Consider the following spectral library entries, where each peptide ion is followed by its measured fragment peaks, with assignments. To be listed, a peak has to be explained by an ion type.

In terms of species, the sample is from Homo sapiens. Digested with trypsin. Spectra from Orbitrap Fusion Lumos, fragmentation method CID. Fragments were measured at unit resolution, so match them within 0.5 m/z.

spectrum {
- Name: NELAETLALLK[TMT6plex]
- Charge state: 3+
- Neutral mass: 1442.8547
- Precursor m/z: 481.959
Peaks
[244.13, 3.16%] <b2>
[245.19, 5.23%] <y2++>
[301.80, 7.76%] <y3++>
[337.26, 3.74%] <y4++>
[357.18, 2.69%] <b3>
[376.34, 88.96%] <y1>
[421.81, 25.81%] <b8++>
[471.35, 2.11%] <y2-H2O>
[489.46, 48.56%] <y2>
[490.43, 2.92%] <y2 iso1>
[534.95, 100.00%] <b10++>
[557.29, 3.25%] <b5>
[600.99, 5.74%] <y9++>
[602.52, 7.91%] <y3>
[771.49, 4.62%] <b7>
[824.50, 2.12%] <b8-H2O>
[825.49, 6.95%] <b8-NH3>
[826.47, 1.12%] <b8-NH3 iso1>
[842.53, 34.77%] <b8>
[843.47, 4.21%] <b8 iso1>
[955.55, 24.37%] <b9>
[956.59, 3.27%] <b9 iso1>
}
Assignment confidence: confident, 99%

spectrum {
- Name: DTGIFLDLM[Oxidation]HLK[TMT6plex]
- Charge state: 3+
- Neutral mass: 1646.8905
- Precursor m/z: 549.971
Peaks
[217.11, 2.48%] <b2>
[256.10, 3.55%] <b3-H2O>
[274.08, 3.55%] <b3>
[359.26, 10.97%] <y1-NH3 or a4>
[376.30, 6.60%] <y1>
[387.22, 13.29%] <b4>
[443.86, 2.60%] <y5++>
[501.39, 9.09%] <y6++>
[534.27, 4.16%] <b5>
[535.36, 1.04%] <b5 iso1>
[557.96, 9.19%] <y7++>
[631.49, 100.00%] <y8++>
[647.43, 5.22%] <b6>
[687.98, 5.76%] <y9++>
[716.58, 34.77%] <y10++>
}
Assignment confidence: confident, 99%